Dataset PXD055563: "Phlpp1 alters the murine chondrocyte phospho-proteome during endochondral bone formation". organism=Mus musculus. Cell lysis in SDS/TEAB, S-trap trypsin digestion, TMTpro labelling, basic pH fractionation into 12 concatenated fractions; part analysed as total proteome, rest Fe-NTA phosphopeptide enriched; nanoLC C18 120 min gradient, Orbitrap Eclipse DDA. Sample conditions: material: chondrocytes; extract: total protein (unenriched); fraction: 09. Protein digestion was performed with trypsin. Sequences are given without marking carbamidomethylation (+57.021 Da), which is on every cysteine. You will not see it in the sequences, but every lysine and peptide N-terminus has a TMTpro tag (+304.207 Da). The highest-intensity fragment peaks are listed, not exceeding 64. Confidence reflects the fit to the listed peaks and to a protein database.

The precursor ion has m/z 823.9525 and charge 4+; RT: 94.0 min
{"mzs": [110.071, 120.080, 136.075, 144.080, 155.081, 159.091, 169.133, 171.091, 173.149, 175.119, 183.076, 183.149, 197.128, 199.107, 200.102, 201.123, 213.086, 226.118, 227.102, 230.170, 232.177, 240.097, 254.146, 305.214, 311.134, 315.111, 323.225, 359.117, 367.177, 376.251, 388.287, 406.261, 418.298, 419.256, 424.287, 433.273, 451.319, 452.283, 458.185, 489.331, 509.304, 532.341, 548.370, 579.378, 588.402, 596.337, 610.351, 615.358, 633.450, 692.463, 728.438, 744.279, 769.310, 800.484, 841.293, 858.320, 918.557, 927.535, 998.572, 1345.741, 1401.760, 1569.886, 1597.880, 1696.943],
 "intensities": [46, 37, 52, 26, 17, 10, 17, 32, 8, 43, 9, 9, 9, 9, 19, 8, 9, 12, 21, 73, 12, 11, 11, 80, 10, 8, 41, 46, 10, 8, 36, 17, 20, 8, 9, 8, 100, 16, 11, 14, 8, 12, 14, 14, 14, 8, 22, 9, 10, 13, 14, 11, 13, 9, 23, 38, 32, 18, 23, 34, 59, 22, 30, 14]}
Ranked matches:
1) FGSSGGDKGPVVAAQEAQAQAILQQAR (confidence 90%)
Modifications: only the fixed ones
Formula: C130[13C]14H236N38[15N]4O45
Calculated monoisotopic mass: 3291.7821 Da
Precursor mass error: -0.4 ppm
Intensity explained: 28%
From protein: Collagen alpha-2(XI) chain (Col11a2, Q64739)
Residues: 456-482
Residues whose order the peaks leave open: S4-G9, P10-V11, A13-Q18, Q20-A21, L23-A26
Peak annotations: 120.080 imm F | 175.119 y1 | 305.214 intact tag | 424.287 a1 | 452.283 b1 | 509.304 b2 | 596.337 b3 | 615.358 y5 | 728.438 y6 | 927.535 y8 | 998.572 y9 | 1401.760 b9 | 1569.886 a11 | 1597.880 b11 | 1696.943 b12